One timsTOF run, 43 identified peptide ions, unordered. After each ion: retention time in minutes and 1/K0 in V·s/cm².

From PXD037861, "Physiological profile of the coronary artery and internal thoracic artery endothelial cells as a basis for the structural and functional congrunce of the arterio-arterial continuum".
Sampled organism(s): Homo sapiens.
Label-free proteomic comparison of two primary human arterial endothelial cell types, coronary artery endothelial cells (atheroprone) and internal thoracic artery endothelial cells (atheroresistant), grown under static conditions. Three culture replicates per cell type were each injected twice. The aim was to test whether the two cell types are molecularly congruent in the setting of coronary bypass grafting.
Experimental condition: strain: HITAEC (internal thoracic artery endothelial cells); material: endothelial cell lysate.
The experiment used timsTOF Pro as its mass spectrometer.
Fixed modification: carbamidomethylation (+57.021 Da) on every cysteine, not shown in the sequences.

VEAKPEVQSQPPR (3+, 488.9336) RT 8.1 min; 1/K0 = 0.853
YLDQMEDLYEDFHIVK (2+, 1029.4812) RT 36.1 min; 1/K0 = 1.203
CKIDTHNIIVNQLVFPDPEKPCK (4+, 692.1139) RT 27.4 min; 1/K0 = 0.964
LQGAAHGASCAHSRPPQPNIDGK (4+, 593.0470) RT 8.5 min; 1/K0 = 0.912
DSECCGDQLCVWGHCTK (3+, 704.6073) RT 18.6 min; 1/K0 = 0.939
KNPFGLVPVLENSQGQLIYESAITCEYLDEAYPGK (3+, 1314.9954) RT 43.2 min; 1/K0 = 1.185
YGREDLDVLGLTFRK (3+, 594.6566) RT 27.6 min; 1/K0 = 0.899
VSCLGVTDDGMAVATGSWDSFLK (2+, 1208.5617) RT 38.4 min; 1/K0 = 1.275
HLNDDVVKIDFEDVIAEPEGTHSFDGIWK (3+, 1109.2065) RT 36.5 min; 1/K0 = 1.122
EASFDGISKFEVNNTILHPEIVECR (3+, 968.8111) RT 31.9 min; 1/K0 = 1.113
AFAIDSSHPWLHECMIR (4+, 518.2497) RT 26.2 min; 1/K0 = 0.870
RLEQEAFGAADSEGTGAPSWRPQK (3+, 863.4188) RT 18.9 min; 1/K0 = 1.101
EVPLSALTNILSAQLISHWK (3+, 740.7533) RT 46.7 min; 1/K0 = 0.988
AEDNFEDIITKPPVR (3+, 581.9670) RT 25.2 min; 1/K0 = 0.906
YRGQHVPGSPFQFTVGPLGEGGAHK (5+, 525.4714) RT 24.3 min; 1/K0 = 0.890
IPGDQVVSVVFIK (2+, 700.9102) RT 31.7 min; 1/K0 = 1.011
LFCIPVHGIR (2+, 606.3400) RT 25.0 min; 1/K0 = 0.938
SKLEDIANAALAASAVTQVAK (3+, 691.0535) RT 34.1 min; 1/K0 = 1.024
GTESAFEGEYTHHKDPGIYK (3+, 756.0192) RT 14.4 min; 1/K0 = 0.988
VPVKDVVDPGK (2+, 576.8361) RT 11.0 min; 1/K0 = 0.919
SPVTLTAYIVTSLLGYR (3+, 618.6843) RT 47.3 min; 1/K0 = 0.933
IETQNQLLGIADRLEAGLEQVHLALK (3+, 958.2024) RT 46.3 min; 1/K0 = 1.163
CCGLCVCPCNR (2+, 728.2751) RT 13.5 min; 1/K0 = 0.993
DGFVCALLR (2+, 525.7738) RT 30.0 min; 1/K0 = 0.862
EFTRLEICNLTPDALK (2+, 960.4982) RT 30.0 min; 1/K0 = 1.167
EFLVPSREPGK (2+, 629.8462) RT 15.2 min; 1/K0 = 0.979
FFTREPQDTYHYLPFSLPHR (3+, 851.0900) RT 28.6 min; 1/K0 = 1.029
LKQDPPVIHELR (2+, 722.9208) RT 13.4 min; 1/K0 = 1.025
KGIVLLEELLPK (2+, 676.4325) RT 36.0 min; 1/K0 = 1.015
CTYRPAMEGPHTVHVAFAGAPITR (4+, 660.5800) RT 20.7 min; 1/K0 = 0.968
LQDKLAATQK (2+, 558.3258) RT 7.5 min; 1/K0 = 0.925
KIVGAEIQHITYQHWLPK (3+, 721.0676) RT 23.7 min; 1/K0 = 0.988
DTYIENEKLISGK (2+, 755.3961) RT 17.2 min; 1/K0 = 1.050
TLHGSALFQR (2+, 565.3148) RT 13.5 min; 1/K0 = 0.918
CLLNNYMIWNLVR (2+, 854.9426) RT 41.8 min; 1/K0 = 1.096
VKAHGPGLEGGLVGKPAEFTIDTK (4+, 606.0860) RT 21.1 min; 1/K0 = 0.940
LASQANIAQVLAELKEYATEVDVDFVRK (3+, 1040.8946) RT 46.7 min; 1/K0 = 1.244
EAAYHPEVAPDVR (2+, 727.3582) RT 12.9 min; 1/K0 = 1.003
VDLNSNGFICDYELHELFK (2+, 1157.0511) RT 36.4 min; 1/K0 = 1.267
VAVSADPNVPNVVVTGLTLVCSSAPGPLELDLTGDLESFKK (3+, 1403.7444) RT 46.8 min; 1/K0 = 1.239
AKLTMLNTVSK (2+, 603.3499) RT 14.7 min; 1/K0 = 0.926
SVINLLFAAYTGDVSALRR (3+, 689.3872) RT 43.7 min; 1/K0 = 0.992
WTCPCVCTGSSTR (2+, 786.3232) RT 15.0 min; 1/K0 = 1.029